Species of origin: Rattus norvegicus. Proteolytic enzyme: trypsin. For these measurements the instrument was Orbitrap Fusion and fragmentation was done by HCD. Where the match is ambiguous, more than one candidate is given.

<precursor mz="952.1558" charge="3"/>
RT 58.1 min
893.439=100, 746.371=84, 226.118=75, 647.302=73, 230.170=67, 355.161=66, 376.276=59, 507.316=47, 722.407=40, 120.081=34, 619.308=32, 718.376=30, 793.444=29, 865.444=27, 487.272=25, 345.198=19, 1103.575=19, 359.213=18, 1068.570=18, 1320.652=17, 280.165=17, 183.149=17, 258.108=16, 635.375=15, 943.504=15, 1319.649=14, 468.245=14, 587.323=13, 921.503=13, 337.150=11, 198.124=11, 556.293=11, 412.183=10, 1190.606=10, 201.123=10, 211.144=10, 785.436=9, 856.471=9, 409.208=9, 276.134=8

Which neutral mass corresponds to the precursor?
It is 2853.446 Da, since (m/z − 1.00728) × 3 gives that value.

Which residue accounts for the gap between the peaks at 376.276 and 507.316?
Here the gap is 131.040, a match for methionine (M) with its residue mass of 131.040.

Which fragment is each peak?
893.439 = b5+; 746.371 = b4+; 226.118 = PQ internal; 647.302 = b3+; 230.170 = tag ion; 355.161 = EPQ internal; 376.276 = y1+; 507.316 = y2+; 722.407 = y4+; 120.081 = immonium F; 619.308 = a3+; 718.376 = a4+; 793.444 = y5+; 865.444 = a5+; 487.272 = b2+; 1103.575 = b7+; 359.213 = b1+; 1068.570 = y7+; 1320.652 = b9+ 13C; 183.149 = PL-CO internal; 258.108 = QE internal; 635.375 = y3+; 1319.649 = b9+; 468.245 = PQEL internal; 921.503 = y6+; 337.150 = EPQ-H2O internal; 198.124 = PQ-CO internal; 1190.606 = b8+; 201.123 = LS internal; 211.144 = PL internal; 276.134 = FQ internal

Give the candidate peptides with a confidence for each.
[+229.1629]-EQC[+57.0215]VFPLSEPQELFQASQMK[+229.1629] (confidence 99%)

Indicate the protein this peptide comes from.
Formin 2 (Fmn2, A0A8I6AUE2), residues 1423 to 1442.

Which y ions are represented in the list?
y1, y2, y3, y4, y5, y6 and y7.